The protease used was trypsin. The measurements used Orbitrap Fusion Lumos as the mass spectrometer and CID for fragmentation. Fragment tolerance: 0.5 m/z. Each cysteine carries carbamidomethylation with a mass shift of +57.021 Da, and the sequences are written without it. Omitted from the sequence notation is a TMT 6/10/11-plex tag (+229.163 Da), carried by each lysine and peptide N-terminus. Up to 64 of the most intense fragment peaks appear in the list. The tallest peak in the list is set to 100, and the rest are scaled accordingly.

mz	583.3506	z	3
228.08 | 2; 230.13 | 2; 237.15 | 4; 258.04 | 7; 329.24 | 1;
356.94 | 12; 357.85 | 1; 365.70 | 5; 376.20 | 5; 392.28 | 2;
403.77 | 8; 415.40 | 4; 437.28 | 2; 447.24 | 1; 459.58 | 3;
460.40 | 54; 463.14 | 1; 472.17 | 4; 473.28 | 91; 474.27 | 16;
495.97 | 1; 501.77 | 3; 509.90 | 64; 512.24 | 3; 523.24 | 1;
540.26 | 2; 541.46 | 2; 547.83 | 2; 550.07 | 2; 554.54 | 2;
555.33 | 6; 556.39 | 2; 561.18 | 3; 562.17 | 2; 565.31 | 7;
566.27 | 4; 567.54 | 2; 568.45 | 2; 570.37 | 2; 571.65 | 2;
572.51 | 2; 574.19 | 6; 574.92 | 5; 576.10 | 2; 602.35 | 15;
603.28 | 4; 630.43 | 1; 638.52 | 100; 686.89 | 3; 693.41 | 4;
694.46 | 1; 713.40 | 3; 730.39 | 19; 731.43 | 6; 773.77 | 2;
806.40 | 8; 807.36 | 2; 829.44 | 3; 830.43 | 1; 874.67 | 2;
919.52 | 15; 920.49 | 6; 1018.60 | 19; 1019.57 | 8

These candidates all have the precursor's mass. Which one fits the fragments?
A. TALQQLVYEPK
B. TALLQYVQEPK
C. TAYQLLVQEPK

The answer is C, TAYQLLVQEPK. Number of matched b and y ions: 4 for A, 11 for B and 14 for C.

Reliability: firm, 99%
What each peak is: y2++ at 237.15 | y4++ at 365.70 | y1 at 376.20 | b5++ at 403.77 | y5++ at 415.40 | b6++ at 460.40 | y2 at 473.28 | y2 isotope at 474.27 | b7++ at 509.90 | b3 at 565.31 | y3 at 602.35 | y3 isotope at 603.28 | b9++ at 638.52 | b10++ at 686.89 | b4 at 693.41 | b4 isotope at 694.46 | y4-NH3 at 713.40 | y4 at 730.39 | y4 isotope at 731.43 | b5 at 806.40 | b5 isotope at 807.36 | y5 at 829.44 | y5 isotope at 830.43 | b6 at 919.52 | b6 isotope at 920.49 | b7 at 1018.60 | b7 isotope at 1019.57